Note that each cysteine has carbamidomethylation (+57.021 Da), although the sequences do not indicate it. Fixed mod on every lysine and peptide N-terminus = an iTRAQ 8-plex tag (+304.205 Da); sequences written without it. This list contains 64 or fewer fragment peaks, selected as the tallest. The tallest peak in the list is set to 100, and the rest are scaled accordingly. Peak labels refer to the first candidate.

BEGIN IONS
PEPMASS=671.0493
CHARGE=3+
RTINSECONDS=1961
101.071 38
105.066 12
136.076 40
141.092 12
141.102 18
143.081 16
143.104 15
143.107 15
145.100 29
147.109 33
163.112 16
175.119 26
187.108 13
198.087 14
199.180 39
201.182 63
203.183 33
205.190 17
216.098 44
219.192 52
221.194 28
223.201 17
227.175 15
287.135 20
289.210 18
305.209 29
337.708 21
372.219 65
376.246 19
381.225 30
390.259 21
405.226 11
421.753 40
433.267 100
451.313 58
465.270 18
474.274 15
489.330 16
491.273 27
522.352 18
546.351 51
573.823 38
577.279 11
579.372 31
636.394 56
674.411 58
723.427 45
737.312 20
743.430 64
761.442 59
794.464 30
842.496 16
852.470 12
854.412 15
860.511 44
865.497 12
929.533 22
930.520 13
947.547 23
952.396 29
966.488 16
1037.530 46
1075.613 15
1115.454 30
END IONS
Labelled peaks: y(1) +K = 451.313 | y(2) +A = 522.352 | y(3) +G = 579.372 | y(4) +G = 636.394 | y(5) +S = 723.427 | y(6) +A = 794.464 | y(7) +A = 865.497 | b(1) +Q = 433.267 | b(2) +L = 546.351 | b(3) +Q = 674.411 | b(4) +S = 761.442 | b(5) +V = 860.511 | b(6) +S = 947.547 | b(7) +Q = 1075.613 | b(4)-H2O = 743.430 | b(5)-H2O = 842.496 | b(6)-H2O = 929.533 | b(6)-NH3 = 930.520 | ASG-H2O internal = 198.087 | ASG internal = 216.098 | SQA internal = 287.135 | imm. Q = 101.071 | tag ion = 305.209
Best candidate: QLQSVSQAAASGGAK (0.99)
Modifications: only the fixed ones; Elemental formula: C71[13C]14H147N25[15N]2O28; Monoisotopic mass: 2010.1319 Da; Mass error: -2.9 ppm; Backbone bonds with an ion: 14 of 14; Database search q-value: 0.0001; Order taken from the database: none

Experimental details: Origin (species): Capra hircus. Sample details: strain: Anhui white goat; material: ovary; itraq mix: prepubertal and pubertal ovaries. Enzymatic digestion was performed using trypsin. The instrument in this experiment was Q Exactive HF.